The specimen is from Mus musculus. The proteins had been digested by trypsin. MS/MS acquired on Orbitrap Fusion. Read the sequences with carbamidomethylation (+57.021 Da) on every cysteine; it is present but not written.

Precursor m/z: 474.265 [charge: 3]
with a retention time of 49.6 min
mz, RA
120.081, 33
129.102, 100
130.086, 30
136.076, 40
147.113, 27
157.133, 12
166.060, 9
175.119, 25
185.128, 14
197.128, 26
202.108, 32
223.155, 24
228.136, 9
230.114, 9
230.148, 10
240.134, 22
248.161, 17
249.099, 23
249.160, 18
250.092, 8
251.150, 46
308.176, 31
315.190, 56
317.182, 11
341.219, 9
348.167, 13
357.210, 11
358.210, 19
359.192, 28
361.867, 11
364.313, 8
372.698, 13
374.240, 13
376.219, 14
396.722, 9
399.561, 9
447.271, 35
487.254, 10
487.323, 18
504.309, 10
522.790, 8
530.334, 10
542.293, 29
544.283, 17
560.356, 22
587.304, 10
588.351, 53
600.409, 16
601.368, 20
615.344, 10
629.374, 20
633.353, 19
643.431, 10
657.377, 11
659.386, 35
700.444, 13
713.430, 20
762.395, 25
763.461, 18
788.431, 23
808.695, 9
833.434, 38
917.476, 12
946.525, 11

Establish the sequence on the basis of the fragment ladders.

The neutral mass of the precursor (m/z 474.265, 3+) is 1419.773 Da.

y series, read from the C-terminus, beginning at water plus a proton (19.018):
y1 147.113: +128.095 = K
y2 248.161: +101.048 = T
y3 376.219: +128.058 = Q
y4 504.309: +128.090 = K
y5 633.353: +129.044 = E
y6 762.395: +129.042 = E
y7 833.434: +71.039 = A
y8 946.525: +113.091 = L/I
Gap between the last y ion and the whole peptide (MH+): 474.26 = residues left unassigned

Starting from a proton (1.007), the b series reads from the N-terminus:
b? 588.351: +587.344 = residues left unassigned
b? 659.386: +71.035 = A
b? 788.431: +129.045 = E
b? 917.476: +129.045 = E

These steps get as far as [gap 474.26]LAEEKQTK, leaving the gaps open. Mass does not tell L from I, so L stands for either.

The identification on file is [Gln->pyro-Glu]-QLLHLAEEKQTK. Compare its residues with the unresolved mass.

474.26 Da is [Gln->pyro-Glu]-QLLH, whose residues add up to 474.259.
Total: 1419.772 Da calculated, 1419.773 Da from the precursor.

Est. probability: 99%
Fragment ions:
147.113 → y(1)+
248.161 → y(2)+
376.219 → y(3)+
504.309 → y(4)+
633.353 → y(5)+
317.182 → y(5)++
762.395 → y(6)+
833.434 → y(7)+
946.525 → y(8)+
542.293 → y(9)++
361.867 → y(9)+++
399.561 → y(10)+++
588.351 → b(5)+
659.386 → b(6)+
788.431 → b(7)+
917.476 → b(8)+
129.102 → y(1)-H2O+
130.086 → y(1)-NH3+
230.148 → y(2)-H2O+
358.210 → y(3)-H2O+
359.192 → y(3)-NH3+
615.344 → y(5)-H2O+
308.176 → y(5)-H2O++
372.698 → y(6)-H2O++
197.128 → a(2)+
560.356 → a(5)+
487.254 → internal EKQT